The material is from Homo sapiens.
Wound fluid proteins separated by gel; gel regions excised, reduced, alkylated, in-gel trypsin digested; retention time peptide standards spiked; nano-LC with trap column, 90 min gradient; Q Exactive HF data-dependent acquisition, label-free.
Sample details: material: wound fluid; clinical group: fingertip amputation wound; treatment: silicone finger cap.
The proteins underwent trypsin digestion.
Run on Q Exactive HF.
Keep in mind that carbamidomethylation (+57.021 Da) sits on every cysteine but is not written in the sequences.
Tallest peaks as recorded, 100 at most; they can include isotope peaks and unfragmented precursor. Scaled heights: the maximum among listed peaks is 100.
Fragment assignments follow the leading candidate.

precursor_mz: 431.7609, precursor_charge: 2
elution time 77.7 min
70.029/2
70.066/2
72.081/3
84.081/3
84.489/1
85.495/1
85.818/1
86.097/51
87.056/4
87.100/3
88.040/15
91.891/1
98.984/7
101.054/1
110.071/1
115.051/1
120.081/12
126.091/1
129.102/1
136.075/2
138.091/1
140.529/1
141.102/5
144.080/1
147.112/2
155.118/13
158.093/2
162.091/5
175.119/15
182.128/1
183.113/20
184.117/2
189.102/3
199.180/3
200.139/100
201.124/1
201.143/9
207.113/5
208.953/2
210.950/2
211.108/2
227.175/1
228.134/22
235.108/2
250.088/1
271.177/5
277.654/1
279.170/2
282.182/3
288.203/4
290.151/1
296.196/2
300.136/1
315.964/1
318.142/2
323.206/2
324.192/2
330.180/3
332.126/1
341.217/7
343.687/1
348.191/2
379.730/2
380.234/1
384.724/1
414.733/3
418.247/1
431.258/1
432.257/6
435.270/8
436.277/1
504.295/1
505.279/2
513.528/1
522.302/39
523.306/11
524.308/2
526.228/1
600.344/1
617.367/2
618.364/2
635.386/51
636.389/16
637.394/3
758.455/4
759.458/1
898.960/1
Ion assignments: 175.12 y1 +R, 288.20 y2 +L, 435.27 y3 +F, 522.30 y4 +S, 635.39 y5 +L, 228.13 b2 +NL, 341.22 b3 +L, 158.09 y1-NH3, 271.18 y2-NH3, 418.25 y3-NH3, 504.30 y4-H2O, 505.28 y4-NH3, 618.36 y5-NH3, 211.11 b2-NH3, 323.21 b3-H2O, 324.19 b3-NH3, 87.06 a1, 200.14 a2, 183.11 LS-H2O internal, 199.18 LL-CO internal, 201.12 LS internal, 207.11 SF-CO internal, 227.18 LL internal, 235.11 SF internal, 330.18 LSF-H2O internal, 348.19 LSF internal, 86.10 immonium L/I, 120.08 immonium F, 87.10 immonium L/I M+1, 184.12 LS-H2O internal M+1, 201.14 a2 M+1, 436.28 y3 M+1, 523.31 y4 M+1, 524.31 y4 M+2, 636.39 y5 M+1, 637.39 y5 M+2
Interpretation: NLLSFLR [almost certain]
Elemental formula: C40H67N11O10; Monoisotopic mass: 861.5072 Da; Explained intensity: 77%; Cleavages seen: 5 of 6; Precursor neutral mass: 861.507 Da; Order not fixed by the main ion series: N1-L2